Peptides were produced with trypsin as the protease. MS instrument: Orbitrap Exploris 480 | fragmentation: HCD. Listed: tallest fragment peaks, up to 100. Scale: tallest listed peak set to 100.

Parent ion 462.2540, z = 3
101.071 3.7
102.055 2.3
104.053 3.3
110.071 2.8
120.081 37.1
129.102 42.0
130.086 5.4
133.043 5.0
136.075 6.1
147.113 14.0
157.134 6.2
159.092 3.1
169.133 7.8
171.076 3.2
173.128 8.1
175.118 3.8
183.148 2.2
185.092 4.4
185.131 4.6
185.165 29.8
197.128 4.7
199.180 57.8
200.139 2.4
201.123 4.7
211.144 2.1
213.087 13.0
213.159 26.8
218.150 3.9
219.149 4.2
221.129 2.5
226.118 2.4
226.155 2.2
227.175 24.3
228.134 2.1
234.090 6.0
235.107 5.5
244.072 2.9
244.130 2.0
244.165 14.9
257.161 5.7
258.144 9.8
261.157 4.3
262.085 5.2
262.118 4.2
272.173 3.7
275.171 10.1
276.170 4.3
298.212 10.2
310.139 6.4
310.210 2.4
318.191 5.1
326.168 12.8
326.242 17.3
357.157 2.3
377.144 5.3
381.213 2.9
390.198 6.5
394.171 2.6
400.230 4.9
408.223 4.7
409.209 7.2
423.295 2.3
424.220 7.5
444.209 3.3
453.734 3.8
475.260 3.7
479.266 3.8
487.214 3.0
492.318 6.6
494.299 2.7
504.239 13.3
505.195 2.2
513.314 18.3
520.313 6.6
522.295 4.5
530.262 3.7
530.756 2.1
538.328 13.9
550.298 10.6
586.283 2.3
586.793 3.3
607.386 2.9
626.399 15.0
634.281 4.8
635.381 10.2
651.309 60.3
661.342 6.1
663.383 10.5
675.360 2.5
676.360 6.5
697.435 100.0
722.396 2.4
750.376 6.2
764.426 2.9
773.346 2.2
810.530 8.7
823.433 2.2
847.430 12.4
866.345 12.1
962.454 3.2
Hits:
  VILPDPVFNDQK	high
Molecular formula: C64H101N15O19
Calculated mass: 1383.7398 Da
Intensity explained: 43%
Bonds covered: 10 of 11
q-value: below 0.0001
Measured neutral mass: 1383.740 Da
Order not shown by the fragments: V1-I2
Ions assigned: immonium Q = 101.071 | immonium F = 120.081 | y(1)-H2O = 129.102 | y(1)-NH3 = 130.086 | y(1) = 147.113 | a(2) = 185.165 | b(2) = 213.159 | y(2)-H2O = 257.161 | y(2)-NH3 = 258.144 | y(2) = 275.171 | internal-PDP = 310.139 | internal-LPD = 326.168 | b(3) = 326.242 | internal-FND = 377.144 | y(3) = 390.198 | internal-PDPV = 409.209 | b(4) = 423.295 | y(7) 2+ = 424.220 | y(4)-NH3 = 487.214 | y(4) = 504.239 | b(5)-H2O = 520.313 | y(9) 2+ = 530.262 | b(5) = 538.328 | y(10) 2+ = 586.793 | y(5)-NH3 = 634.281 | b(6) = 635.381 | y(5) = 651.309 | y(6) = 750.376 | y(7) = 847.430 | y(8) = 962.454
Likely also present: IIAILQPR, 2+, precursor 462.30. Ions: y(1) = 175.118 | b(2) = 227.175 | y(2) = 272.173 | b(3) = 298.212 | y(3) = 400.230 | y(4) = 513.314 | y(5) = 626.399 | y(6) = 697.435